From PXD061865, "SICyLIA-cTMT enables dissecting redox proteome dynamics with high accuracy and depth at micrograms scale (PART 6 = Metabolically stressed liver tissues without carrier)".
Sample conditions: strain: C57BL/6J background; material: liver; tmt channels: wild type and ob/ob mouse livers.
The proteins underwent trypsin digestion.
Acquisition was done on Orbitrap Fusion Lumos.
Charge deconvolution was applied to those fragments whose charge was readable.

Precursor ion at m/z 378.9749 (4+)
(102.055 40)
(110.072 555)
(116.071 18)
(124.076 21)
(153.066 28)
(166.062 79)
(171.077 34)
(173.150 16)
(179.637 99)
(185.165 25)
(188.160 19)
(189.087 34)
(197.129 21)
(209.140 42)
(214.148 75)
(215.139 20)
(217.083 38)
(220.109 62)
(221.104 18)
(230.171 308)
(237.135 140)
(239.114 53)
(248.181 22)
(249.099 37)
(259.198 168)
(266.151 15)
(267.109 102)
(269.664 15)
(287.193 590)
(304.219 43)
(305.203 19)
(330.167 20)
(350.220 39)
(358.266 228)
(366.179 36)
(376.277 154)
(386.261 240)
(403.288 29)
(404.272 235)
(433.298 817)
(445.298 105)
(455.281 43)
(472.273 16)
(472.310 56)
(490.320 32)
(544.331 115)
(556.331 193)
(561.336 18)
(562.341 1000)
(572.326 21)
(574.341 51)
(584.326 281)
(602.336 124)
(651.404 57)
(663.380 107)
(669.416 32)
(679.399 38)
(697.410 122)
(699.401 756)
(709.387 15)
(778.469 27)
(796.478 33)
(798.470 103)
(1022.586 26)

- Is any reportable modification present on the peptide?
  Yes. What should be reported: a TMT 6/10/11-plex tag on the N-terminus and a TMT 6/10/11-plex tag on K10.

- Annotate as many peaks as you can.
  {"E immonium": 102.055, "H immonium": 110.072, "int(SE-CO)": 189.087, "int(VH-CO)": 209.140, "int(SE)": 217.083, "intact tag": 230.171, "int(VH)": 237.135, "int(HE-CO)": 239.114, "int(HE-H2O)": 249.099, "a1": 259.198, "int(HE)": 267.109, "b1": 287.193, "int(SEI)": 330.167, "int(IVH)": 350.220, "a2": 358.266, "int(VHE)": 366.179, "y1": 376.277, "b2": 386.261, "y2": 433.298, "a3": 445.298, "b3-H2O": 455.281, "y3-H2O": 544.331, "y3": 562.341, "a4": 574.341, "b4-H2O": 584.326, "b4": 602.336, "b5-H2O": 697.410, "y4": 699.401, "b6-H2O": 796.478, "y5": 798.470, "y7-H2O": 1022.586}

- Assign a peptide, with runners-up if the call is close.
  {"(tmt)-GVSEIVHEGK(tmt)": "99%"}

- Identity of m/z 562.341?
  The ion y3 accounts for m/z 562.341: the last 3 residues (EGK), charge 1+.

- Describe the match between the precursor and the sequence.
  Against the calculated m/z of 378.9751, the error is -0.6 ppm.

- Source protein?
  Fatty acid-binding protein, liver (Fabp1, P12710), residues 37 to 46.

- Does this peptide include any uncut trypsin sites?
  Zero missed sites.